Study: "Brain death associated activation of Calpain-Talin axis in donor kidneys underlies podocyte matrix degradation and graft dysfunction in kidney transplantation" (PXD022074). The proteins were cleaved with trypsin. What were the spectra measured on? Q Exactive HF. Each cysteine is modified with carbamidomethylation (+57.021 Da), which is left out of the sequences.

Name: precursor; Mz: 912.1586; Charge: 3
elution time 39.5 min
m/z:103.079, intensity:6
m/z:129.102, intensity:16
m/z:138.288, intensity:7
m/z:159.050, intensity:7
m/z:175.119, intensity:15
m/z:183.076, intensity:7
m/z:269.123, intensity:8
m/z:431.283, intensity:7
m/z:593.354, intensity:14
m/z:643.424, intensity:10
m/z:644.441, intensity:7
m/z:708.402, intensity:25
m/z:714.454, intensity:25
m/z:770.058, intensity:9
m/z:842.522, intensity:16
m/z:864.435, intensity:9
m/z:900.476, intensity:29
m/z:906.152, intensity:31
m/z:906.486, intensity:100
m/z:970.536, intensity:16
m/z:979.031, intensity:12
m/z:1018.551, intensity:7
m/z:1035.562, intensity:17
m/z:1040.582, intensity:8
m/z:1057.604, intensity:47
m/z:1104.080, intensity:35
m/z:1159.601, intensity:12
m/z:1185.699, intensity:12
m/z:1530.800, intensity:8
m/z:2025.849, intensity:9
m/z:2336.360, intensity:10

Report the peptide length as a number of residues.
24 amino acid residues.

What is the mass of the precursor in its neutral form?
Evaluating 3 × (m/z − 1.00728) gives 2733.454 Da.

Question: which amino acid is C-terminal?
Arginine (R)

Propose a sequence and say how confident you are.
QASIQHIQNAIDTEKSQQALVQKR
ID confidence: almost certain
Close rivals: none found

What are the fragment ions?
y1 at 175.119, b2-NH3 at 183.076, b3-H2O at 269.123, y10 2+ at 593.354, y5 at 643.424, y12 2+ at 708.402, y6 at 714.454, y7 at 842.522, parent-H2O 3+ at 906.152, b8 at 906.486, y17 2+ at 979.031, y18 2+ at 1035.562, y9-NH3 at 1040.582, y9 at 1057.604, y19 2+ at 1104.080, y20-NH3 2+ at 1159.601, y10 at 1185.699, y13 at 1530.800

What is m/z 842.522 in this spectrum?
That's y7 at m/z 842.522, in other words the last 7 residues (QALVQKR), charge 1+.

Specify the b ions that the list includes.
b8.

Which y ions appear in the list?
y1, y5, y6, y7, y9, y10, y12, y13, y17, y18 and y19.

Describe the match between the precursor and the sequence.
Compared with the calculated m/z (912.1580), the error amounts to +0.7 ppm.